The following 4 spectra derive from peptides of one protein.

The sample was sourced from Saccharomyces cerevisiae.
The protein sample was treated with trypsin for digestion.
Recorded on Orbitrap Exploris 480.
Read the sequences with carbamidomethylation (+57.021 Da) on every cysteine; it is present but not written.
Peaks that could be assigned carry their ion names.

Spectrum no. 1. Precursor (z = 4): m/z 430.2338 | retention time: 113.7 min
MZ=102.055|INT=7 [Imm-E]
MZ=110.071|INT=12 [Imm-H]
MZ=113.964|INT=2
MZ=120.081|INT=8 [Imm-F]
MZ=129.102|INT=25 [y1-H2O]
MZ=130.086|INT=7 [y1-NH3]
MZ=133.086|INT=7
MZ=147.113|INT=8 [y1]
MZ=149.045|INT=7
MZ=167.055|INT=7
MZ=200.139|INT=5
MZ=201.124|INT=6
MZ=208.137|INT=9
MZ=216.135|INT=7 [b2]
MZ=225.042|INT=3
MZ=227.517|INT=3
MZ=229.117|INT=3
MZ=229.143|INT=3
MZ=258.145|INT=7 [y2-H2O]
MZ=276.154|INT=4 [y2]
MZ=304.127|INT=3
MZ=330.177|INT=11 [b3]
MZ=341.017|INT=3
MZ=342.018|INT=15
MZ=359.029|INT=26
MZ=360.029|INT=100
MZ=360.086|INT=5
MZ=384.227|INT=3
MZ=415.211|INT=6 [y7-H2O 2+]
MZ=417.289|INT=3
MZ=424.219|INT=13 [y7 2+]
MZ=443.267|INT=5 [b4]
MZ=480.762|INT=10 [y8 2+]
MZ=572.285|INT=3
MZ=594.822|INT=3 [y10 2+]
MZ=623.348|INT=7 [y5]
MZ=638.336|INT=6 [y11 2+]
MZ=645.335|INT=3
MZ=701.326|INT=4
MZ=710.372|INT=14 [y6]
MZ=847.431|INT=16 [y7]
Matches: {"SKNLSDLIHSSFLEK": "very strong"}

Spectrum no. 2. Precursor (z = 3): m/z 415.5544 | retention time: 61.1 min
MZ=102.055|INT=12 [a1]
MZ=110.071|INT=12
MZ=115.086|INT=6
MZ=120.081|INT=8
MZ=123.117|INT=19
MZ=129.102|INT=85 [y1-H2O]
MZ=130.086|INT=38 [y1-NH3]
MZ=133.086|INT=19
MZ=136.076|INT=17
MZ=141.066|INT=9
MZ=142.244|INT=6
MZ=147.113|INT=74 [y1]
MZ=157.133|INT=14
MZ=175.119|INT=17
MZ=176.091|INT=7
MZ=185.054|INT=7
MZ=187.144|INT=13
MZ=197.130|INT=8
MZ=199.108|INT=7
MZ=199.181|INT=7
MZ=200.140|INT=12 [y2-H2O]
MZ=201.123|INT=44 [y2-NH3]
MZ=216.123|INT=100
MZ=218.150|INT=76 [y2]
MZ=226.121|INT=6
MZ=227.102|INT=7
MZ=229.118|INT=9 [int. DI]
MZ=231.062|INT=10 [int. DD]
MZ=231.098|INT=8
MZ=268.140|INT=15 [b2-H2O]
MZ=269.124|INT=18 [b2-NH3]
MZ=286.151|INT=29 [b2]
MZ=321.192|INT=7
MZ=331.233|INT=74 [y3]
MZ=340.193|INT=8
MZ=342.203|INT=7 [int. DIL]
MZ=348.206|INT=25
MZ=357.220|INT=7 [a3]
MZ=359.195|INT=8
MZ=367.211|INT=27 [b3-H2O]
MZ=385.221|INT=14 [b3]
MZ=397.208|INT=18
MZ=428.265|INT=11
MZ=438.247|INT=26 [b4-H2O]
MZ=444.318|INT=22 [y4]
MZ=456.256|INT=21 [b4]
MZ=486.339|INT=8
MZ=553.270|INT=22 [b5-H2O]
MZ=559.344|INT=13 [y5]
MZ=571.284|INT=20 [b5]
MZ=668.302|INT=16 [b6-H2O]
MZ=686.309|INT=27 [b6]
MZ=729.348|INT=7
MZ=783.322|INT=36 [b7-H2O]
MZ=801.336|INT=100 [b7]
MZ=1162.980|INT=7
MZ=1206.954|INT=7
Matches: {"ERVADDDILAK": "very strong"}

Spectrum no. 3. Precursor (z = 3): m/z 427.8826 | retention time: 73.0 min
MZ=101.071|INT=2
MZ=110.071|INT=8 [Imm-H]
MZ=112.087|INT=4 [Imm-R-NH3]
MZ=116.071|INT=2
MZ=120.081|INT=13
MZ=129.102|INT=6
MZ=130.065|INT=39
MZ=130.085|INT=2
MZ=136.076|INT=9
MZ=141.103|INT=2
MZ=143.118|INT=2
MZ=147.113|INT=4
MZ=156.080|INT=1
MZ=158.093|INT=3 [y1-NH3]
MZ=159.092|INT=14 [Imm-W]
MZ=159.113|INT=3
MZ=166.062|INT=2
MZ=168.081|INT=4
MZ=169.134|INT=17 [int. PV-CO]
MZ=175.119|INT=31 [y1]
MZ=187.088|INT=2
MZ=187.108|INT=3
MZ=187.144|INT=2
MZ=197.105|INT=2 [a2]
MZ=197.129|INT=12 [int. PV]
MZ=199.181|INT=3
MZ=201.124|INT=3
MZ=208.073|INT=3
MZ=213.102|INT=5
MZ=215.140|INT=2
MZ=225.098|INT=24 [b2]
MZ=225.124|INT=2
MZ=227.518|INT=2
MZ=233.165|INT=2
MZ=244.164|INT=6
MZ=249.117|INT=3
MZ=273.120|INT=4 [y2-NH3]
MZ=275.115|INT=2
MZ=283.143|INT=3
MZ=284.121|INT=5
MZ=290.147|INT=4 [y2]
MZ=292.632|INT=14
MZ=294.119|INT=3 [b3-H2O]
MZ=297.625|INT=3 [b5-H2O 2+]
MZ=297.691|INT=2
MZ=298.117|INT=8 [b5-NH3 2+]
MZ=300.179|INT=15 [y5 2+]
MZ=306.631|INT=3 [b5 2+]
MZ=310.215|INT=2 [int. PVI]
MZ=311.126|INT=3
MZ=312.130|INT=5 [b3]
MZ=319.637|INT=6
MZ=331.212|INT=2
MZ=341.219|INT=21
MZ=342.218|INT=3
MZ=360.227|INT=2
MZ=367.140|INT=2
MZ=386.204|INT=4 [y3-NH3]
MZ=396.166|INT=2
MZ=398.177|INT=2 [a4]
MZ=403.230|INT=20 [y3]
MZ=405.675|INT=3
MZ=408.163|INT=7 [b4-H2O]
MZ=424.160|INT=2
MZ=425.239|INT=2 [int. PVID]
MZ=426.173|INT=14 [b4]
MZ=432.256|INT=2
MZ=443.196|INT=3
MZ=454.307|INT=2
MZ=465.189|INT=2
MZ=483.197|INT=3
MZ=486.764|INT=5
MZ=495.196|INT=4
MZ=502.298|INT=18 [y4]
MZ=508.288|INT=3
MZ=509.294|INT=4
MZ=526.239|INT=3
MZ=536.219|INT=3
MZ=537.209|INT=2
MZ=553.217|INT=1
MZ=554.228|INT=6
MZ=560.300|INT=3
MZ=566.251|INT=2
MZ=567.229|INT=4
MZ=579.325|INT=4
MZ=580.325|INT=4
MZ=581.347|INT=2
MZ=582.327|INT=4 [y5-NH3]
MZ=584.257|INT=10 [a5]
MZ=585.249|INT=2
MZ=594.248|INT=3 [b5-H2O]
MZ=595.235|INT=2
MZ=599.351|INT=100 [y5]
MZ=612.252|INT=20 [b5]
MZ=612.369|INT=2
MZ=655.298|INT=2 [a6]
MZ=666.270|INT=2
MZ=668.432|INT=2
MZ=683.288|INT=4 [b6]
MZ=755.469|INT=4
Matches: {"SHSNWAPVIDR": "very strong"}

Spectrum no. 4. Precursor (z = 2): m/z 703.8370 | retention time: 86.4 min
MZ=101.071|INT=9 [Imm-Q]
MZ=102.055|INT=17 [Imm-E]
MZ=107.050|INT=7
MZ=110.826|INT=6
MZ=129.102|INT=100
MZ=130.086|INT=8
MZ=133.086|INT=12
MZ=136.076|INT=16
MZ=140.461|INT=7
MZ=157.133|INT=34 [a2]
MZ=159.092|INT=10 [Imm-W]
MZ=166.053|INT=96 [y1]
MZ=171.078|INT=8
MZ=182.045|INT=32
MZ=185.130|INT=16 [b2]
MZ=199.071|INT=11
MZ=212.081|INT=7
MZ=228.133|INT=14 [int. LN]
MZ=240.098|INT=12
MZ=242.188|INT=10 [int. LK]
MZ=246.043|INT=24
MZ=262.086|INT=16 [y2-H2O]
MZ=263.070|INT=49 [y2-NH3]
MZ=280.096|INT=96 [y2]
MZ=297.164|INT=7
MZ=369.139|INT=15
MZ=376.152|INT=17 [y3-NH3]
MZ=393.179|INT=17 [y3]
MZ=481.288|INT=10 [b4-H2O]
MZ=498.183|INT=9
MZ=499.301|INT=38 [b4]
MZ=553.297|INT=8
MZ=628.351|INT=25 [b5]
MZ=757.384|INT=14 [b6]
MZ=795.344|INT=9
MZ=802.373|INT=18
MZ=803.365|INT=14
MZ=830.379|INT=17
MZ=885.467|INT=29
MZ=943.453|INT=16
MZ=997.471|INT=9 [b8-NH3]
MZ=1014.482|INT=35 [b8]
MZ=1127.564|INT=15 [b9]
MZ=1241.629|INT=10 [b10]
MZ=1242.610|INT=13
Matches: {"ALKWEEQELNM(ox)": "very strong"}

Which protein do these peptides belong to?
Mitochondrial 15S rRNA processing factor CCM1 (CCM1, P48237).

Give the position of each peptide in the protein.
SKNLSDLIHSSFLEK (117-131), ERVADDDILAK (142-152), SHSNWAPVIDR (158-168), ALKWEEQELNM (854-864).

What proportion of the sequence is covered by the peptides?
6% (48 of 864 residues).